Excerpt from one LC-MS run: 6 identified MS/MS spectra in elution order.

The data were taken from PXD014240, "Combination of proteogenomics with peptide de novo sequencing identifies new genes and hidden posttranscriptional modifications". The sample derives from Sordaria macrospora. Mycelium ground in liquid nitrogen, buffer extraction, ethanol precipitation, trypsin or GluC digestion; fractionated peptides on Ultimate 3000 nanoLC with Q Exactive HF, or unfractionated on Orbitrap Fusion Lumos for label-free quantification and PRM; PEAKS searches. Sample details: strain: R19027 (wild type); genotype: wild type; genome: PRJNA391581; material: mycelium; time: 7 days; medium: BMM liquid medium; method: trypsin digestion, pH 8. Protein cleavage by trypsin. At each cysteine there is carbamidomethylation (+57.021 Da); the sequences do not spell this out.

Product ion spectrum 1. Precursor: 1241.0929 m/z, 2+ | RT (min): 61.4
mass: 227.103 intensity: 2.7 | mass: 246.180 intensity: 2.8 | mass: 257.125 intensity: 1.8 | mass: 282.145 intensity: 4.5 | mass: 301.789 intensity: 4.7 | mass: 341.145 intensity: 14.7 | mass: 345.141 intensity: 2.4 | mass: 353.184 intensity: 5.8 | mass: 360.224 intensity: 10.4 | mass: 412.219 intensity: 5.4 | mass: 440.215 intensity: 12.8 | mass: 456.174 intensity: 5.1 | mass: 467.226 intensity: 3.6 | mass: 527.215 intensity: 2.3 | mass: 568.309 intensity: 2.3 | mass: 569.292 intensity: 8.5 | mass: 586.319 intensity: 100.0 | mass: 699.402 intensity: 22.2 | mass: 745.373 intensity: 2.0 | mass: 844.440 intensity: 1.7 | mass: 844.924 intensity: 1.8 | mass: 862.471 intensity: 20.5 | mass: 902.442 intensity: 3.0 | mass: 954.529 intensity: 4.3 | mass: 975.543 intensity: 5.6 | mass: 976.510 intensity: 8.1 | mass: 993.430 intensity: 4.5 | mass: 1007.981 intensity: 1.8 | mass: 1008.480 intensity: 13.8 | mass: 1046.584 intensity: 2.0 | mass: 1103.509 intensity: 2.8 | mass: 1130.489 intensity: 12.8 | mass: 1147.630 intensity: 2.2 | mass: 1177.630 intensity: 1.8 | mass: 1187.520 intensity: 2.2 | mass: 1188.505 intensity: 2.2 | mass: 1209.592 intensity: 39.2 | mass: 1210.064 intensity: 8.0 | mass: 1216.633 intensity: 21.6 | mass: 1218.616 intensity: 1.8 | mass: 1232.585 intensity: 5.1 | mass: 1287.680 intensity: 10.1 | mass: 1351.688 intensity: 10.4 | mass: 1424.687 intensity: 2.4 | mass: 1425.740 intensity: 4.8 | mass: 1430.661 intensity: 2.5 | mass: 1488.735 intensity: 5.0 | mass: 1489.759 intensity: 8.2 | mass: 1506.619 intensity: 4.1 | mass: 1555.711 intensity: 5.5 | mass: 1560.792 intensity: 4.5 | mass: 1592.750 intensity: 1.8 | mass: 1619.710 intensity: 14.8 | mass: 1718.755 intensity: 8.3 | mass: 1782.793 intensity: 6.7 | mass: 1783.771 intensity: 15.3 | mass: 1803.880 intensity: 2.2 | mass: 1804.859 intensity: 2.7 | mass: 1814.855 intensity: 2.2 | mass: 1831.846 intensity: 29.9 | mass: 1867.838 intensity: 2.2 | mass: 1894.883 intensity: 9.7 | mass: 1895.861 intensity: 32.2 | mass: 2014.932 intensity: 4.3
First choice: [-17.0265]-QVAANPDDQAHGM[+15.9949]TAIYLPENVK [99%]
Mods: cyclisation to pyroglutamate on the N-terminus and oxidation on M13
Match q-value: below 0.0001
Source protein: alanine--glyoxylate transaminase (SMACR_02504, A0A8S8ZFM6)
Species: Sordaria macrospora
Peak labels:
m/z 246.180: y2+
m/z 360.224: y3+
m/z 586.319: y5+
m/z 699.402: y6+
m/z 862.471: y7+
m/z 975.543: y8+
m/z 1046.584: y9+
m/z 1147.630: y10+
m/z 1351.688: y12+
m/z 1488.735: y13+
m/z 844.440: y15++
m/z 2014.932: y18+
m/z 1007.981: y18++
m/z 282.145: b3+
m/z 353.184: b4+
m/z 467.226: b5+
m/z 993.430: b10+
m/z 1130.489: b11+
m/z 1187.520: b12+
m/z 1506.619: b15+
m/z 1619.710: b16+
m/z 1782.793: b17+
m/z 1895.861: b18+
m/z 568.309: y5-H2O+
m/z 569.292: y5-NH3+
m/z 1555.711: b16-CH4SO+
m/z 1232.585: prec-NH3++
m/z 227.103: internal-PE
m/z 257.125: internal-AAN
m/z 341.145: internal-PEN
m/z 440.215: internal-PENV
m/z 456.174: internal-PDDQ

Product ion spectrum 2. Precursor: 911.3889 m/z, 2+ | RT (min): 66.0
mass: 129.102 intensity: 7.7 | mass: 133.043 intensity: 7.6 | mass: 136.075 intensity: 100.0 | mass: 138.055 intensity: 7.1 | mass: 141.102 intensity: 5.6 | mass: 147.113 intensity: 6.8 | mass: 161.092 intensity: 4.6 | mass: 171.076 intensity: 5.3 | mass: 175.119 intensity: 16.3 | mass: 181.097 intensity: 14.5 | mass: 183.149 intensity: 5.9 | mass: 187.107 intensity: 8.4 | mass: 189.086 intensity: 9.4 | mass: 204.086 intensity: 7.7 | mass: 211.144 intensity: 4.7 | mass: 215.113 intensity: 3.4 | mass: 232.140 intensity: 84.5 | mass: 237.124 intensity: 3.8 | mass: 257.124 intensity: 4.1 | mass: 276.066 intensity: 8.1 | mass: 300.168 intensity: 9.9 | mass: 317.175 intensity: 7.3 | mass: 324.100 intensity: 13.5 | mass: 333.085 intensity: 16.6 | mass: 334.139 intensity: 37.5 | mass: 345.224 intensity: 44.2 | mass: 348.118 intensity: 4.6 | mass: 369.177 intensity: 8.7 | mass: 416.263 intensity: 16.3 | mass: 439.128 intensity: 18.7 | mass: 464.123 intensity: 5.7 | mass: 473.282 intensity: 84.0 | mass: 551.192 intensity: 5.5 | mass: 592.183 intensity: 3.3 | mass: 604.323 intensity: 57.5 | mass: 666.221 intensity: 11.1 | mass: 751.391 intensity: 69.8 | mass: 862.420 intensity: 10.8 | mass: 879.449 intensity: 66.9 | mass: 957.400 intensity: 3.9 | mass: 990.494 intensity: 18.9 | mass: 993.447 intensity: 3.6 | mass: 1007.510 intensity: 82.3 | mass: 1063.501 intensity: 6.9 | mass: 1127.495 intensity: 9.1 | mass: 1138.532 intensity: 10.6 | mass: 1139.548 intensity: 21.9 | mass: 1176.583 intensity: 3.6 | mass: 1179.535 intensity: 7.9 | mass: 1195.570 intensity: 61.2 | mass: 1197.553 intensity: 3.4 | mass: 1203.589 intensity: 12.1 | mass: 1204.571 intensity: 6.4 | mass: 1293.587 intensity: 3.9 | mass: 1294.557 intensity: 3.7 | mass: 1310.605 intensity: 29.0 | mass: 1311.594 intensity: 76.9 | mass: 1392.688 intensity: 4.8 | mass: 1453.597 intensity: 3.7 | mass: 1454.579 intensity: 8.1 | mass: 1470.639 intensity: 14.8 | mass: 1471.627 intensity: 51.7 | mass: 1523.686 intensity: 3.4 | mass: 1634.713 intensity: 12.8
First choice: STYCDGMQQFMGAIGR [99%]
Mods: only the fixed ones
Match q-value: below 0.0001
Source protein: GPN-loop GTPase 2 (SMACR_04765, A0A8S9A4F8)
Species: Sordaria macrospora
Peak labels:
m/z 175.119: y1+
m/z 232.140: y2+
m/z 345.224: y3+
m/z 416.263: y4+
m/z 473.282: y5+
m/z 604.323: y6+
m/z 751.391: y7+
m/z 879.449: y8+
m/z 1007.510: y9+
m/z 1195.570: y11+
m/z 1310.605: y12+
m/z 1470.639: y13+
m/z 189.086: b2+
m/z 215.113: y2-NH3+
m/z 862.420: y8-NH3+
m/z 1453.597: y13-NH3+
m/z 171.076: b2-H2O+
m/z 334.139: b3-H2O+
m/z 666.221: b6-H2O+
m/z 161.092: a2+
m/z 257.124: internal-QQ
m/z 276.066: internal-CD
m/z 324.100: internal-YC
m/z 333.085: internal-CDG
m/z 439.128: internal-YCD
m/z 464.123: internal-CDGM
m/z 133.043: immonium C(cam)
m/z 136.075: immonium Y

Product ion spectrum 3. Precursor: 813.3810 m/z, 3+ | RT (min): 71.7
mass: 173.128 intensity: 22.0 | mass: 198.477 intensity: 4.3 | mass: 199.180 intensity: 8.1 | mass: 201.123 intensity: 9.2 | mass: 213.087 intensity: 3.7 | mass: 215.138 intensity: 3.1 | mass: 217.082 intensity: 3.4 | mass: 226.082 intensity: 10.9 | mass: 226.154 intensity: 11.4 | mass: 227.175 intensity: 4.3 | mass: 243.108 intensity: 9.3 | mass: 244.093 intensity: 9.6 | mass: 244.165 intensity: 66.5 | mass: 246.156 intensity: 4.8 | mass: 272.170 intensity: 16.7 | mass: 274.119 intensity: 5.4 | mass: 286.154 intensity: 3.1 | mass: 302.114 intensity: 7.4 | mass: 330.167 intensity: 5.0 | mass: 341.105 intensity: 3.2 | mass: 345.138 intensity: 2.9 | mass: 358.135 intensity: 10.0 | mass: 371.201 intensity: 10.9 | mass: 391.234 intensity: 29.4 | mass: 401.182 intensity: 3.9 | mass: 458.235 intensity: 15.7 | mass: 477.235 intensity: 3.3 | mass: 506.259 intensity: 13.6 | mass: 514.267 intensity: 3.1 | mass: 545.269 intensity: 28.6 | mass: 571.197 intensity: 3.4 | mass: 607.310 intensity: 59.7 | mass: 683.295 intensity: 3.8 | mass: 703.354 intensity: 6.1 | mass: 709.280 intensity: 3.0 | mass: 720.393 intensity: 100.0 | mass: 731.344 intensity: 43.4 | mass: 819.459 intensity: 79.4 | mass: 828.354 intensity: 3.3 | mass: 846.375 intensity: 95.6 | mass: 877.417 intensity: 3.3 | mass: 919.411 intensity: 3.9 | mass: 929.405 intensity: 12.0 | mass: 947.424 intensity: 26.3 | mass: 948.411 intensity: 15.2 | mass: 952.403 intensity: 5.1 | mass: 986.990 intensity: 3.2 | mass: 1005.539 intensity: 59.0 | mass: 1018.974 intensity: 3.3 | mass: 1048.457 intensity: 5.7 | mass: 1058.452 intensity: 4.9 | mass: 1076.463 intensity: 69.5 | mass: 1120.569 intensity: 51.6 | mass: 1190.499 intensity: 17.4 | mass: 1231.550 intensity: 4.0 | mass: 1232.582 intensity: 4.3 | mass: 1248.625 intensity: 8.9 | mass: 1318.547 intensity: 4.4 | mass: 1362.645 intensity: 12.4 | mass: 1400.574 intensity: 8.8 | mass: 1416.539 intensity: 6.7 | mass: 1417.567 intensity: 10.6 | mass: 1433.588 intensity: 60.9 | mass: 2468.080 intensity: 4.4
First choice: RDVSSWDTENQDWVITDFPK [99%]
Mods: none
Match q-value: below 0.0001
Source protein: Beta-glucosidase cel3A (SMACR_04515, A0A8S8ZR20)
Species: Sordaria macrospora
Peak labels:
m/z 244.165: y2+
m/z 391.234: y3+
m/z 506.259: y4+
m/z 607.310: y5+
m/z 720.393: y6+
m/z 819.459: y7+
m/z 1005.539: y8+
m/z 1120.569: y9+
m/z 1248.625: y10+
m/z 371.201: b3+
m/z 458.235: b4+
m/z 545.269: b5+
m/z 731.344: b6+
m/z 846.375: b7+
m/z 947.424: b8+
m/z 1076.463: b9+
m/z 1190.499: b10+
m/z 1318.547: b11+
m/z 1433.588: b12+
m/z 226.154: y2-H2O+
m/z 703.354: y6-NH3+
m/z 828.354: b7-H2O+
m/z 929.405: b8-H2O+
m/z 1058.452: b9-H2O+
m/z 215.138: internal-IT
m/z 217.082: internal-DT
m/z 226.082: internal-EN-H2O
m/z 243.108: internal-NQ
m/z 244.093: internal-EN
m/z 274.119: internal-SW
m/z 286.154: internal-WV
m/z 302.114: internal-WD
m/z 330.167: internal-ITD
m/z 345.138: internal-TEN
m/z 358.135: internal-NQD
m/z 401.182: internal-DWV
m/z 477.235: internal-ITDF
m/z 514.267: internal-DWVI

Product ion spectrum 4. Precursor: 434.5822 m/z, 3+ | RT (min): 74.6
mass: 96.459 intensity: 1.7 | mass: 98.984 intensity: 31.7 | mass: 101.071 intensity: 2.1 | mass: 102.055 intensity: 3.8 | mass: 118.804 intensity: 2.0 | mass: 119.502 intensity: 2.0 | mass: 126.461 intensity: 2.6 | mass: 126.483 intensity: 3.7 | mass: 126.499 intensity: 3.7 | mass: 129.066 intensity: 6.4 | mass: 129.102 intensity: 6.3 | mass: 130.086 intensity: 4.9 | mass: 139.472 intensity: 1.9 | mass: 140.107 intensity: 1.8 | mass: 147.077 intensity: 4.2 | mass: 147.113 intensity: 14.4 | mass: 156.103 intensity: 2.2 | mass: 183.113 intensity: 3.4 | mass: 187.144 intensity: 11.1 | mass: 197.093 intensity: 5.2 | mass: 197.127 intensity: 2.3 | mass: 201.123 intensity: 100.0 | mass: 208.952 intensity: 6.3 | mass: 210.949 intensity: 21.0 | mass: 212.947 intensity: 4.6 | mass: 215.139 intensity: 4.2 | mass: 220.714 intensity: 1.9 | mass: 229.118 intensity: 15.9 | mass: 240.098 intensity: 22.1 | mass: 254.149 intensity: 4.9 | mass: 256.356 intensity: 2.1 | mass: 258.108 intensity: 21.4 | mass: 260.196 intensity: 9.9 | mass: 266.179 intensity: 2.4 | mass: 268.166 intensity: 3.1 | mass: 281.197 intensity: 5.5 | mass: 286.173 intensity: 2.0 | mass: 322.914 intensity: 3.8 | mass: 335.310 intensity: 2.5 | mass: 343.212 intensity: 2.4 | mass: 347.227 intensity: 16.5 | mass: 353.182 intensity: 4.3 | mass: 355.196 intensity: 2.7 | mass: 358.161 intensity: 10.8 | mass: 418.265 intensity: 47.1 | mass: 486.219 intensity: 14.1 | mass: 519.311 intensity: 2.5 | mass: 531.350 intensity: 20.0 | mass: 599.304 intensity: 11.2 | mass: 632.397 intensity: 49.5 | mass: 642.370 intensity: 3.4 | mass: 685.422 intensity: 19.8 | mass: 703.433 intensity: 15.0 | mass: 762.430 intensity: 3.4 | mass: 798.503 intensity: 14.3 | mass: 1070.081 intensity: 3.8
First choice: DIEQLATIASLK [99%]
Mods: none
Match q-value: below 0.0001
Source protein: Alpha-mannosidase (SMACR_00353, A0A8S8ZHH8)
Species: Sordaria macrospora
Peak labels:
m/z 147.113: y1+
m/z 260.196: y2+
m/z 347.227: y3+
m/z 418.265: y4+
m/z 531.350: y5+
m/z 266.179: y5++
m/z 632.397: y6+
m/z 703.433: y7+
m/z 229.118: b2+
m/z 358.161: b3+
m/z 486.219: b4+
m/z 599.304: b5+
m/z 129.102: y1-H2O+
m/z 130.086: y1-NH3+
m/z 685.422: y7-H2O+
m/z 343.212: y7-H2O++
m/z 798.503: y8-H2O+
m/z 201.123: a2+
m/z 187.144: internal-TI-CO
m/z 197.127: internal-TI-H2O
m/z 215.139: internal-TI
m/z 240.098: internal-EQ-H2O
m/z 258.108: internal-EQ
m/z 268.166: internal-LAT-H2O
m/z 286.173: internal-LAT
m/z 101.071: immonium Q
m/z 102.055: immonium E

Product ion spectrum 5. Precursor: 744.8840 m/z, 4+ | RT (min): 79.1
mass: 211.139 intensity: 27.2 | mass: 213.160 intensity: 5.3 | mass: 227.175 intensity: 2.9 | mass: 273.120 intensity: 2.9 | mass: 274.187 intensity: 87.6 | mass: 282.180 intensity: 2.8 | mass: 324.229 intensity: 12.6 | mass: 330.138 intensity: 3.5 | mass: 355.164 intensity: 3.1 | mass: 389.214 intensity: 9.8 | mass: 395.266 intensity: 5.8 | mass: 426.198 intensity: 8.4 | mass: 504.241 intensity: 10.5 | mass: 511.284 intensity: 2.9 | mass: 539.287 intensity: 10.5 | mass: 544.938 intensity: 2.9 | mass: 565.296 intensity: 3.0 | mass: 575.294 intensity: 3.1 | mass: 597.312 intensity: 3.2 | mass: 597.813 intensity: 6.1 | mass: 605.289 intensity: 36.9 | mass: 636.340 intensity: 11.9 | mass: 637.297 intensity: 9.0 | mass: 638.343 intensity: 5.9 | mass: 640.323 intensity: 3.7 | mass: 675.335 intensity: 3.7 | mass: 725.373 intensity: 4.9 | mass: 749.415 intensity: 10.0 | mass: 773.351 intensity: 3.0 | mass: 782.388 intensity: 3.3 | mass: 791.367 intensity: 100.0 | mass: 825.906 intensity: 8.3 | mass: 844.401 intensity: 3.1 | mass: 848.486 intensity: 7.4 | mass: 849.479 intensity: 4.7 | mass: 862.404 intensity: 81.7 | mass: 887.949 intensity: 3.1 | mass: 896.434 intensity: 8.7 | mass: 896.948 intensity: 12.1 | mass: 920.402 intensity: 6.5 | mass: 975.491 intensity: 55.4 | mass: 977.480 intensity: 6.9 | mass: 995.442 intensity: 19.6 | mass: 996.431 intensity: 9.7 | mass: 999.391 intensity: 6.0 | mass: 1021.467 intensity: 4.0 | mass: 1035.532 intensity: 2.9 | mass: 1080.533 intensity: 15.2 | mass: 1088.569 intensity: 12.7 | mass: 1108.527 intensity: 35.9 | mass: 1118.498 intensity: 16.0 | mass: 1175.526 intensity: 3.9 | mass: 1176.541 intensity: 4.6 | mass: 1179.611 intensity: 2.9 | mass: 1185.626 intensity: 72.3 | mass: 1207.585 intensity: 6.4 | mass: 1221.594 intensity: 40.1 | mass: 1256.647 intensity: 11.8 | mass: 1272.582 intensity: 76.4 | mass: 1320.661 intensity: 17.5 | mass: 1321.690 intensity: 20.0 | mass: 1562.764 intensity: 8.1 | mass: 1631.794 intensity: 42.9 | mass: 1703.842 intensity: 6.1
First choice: ADVHDKDDVILVGANSAAPIIAWTDDVR [99%]
Mods: none
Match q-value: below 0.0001
Source protein: ER membrane protein complex subunit 1 (SMACR_01299, A0A8S8ZUR7)
Species: Sordaria macrospora
Peak labels:
m/z 274.187: y2+
m/z 389.214: y3+
m/z 504.241: y4+
m/z 605.289: y5+
m/z 791.367: y6+
m/z 862.404: y7+
m/z 975.491: y8+
m/z 1088.569: y9+
m/z 1185.626: y10+
m/z 995.442: b9+
m/z 1108.527: b10+
m/z 1562.764: b15+
m/z 773.351: y6-H2O+
m/z 844.401: y7-H2O+
m/z 1631.794: b16-H2O+
m/z 1080.533: a10+
m/z 213.160: internal-VI
m/z 227.175: internal-IL
m/z 273.120: internal-ANS
m/z 282.180: internal-API
m/z 324.229: internal-PII
m/z 330.138: internal-GANS
m/z 395.266: internal-APII

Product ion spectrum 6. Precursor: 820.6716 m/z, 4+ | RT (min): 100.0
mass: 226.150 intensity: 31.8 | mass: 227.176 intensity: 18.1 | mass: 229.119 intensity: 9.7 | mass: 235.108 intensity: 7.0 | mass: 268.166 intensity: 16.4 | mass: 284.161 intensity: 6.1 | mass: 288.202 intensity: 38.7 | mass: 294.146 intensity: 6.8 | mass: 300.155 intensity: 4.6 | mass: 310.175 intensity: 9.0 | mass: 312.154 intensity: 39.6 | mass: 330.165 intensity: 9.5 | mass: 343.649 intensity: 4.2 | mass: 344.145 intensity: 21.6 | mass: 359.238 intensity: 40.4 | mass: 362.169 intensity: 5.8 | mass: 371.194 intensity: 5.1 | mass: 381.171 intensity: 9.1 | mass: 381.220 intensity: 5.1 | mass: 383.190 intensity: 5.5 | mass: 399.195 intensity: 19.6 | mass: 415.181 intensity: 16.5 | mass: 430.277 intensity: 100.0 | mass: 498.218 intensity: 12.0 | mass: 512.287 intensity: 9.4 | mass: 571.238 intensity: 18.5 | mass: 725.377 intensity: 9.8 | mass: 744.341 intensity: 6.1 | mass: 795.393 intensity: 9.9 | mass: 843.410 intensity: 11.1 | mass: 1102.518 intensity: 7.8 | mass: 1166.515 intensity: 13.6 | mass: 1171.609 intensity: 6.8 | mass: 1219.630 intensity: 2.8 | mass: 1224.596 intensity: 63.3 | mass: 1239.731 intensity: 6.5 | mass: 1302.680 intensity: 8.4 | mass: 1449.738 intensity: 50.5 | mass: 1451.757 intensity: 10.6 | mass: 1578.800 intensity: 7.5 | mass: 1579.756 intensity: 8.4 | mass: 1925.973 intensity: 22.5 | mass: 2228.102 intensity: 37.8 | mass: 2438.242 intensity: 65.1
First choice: ESIADLDVPLGMLYAIEPKPYGIEFHAYK [90%]
Mods: none
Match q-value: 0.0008
Source protein: 6-phosphofructo-2-kinase domain-containing protein (SMACR_02421, A0A8S8ZI60)
Species: Sordaria macrospora
Peak labels:
m/z 310.175: y2+
m/z 1224.596: y10+
m/z 1449.738: y12+
m/z 725.377: y12++
m/z 1578.800: y13+
m/z 1925.973: y16+
m/z 330.165: b3+
m/z 744.341: b7+
m/z 843.410: b8+
m/z 312.154: b3-H2O+
m/z 383.190: b4-H2O+
m/z 498.218: b5-H2O+
m/z 268.166: internal-PLG
m/z 300.155: internal-IAD
m/z 344.145: internal-DLD
m/z 415.181: internal-ADLD
m/z 512.287: internal-PLGML